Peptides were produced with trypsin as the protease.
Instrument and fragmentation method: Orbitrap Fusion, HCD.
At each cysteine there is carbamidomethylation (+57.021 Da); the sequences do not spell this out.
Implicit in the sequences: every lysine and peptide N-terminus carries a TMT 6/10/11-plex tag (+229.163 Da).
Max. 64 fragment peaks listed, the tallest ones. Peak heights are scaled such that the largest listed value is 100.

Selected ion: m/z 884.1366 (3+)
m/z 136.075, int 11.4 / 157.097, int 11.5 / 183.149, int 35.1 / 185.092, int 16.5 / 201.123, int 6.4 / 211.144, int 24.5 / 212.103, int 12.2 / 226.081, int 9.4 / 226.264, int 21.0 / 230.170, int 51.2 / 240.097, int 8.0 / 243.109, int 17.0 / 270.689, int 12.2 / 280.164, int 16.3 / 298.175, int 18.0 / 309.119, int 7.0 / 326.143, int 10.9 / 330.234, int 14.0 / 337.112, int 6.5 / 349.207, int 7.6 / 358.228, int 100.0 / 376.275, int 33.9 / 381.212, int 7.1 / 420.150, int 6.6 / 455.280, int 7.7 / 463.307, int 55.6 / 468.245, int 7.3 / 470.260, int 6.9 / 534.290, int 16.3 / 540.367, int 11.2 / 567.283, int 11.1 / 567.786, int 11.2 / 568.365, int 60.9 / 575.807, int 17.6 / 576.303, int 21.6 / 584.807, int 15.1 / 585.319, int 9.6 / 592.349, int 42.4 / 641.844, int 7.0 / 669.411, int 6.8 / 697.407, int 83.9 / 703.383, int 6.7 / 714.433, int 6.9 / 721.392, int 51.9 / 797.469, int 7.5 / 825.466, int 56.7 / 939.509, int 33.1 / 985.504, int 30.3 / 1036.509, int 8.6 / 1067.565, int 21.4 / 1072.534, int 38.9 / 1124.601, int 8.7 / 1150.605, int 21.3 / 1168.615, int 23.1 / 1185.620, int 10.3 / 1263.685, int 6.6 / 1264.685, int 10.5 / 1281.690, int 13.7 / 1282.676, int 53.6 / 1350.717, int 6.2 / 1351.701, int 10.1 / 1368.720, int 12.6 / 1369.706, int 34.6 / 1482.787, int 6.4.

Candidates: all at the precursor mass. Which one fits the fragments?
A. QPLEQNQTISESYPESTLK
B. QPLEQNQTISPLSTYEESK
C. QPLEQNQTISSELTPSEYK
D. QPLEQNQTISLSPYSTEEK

B, that is, QPLEQNQTISPLSTYEESK.

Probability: 99%
Assignments: y1 at 376.275, y2 at 463.307, y3 at 592.349, y4 at 721.392, y6 at 985.504, y7 at 1072.534, y8 at 1185.620, y9 at 1282.676, y9²⁺ at 641.844, y10 at 1369.706, y11 at 1482.787, b1 at 358.228, b2 at 455.280, b3 at 568.365, b4 at 697.407, b5 at 825.466, b6 at 939.509, b7 at 1067.565, b8 at 1168.615, b9 at 1281.690, b10 at 1368.720, y4-H2O at 703.383, b8-H2O at 1150.605, b9-H2O at 1263.685, b10-H2O at 1350.717, b10-NH3 at 1351.701, a1 at 330.234, a3 at 540.367, a4 at 669.411, a5 at 797.469, internal-SP-CO at 157.097, internal-PL-CO at 183.149, internal-SP at 185.092, internal-IS at 201.123, internal-PL at 211.144, internal-QN at 243.109, internal-ISP-H2O at 280.164, internal-ISP at 298.175, internal-PLEQ at 468.245, Imm-Y at 136.075, whole tag at 230.170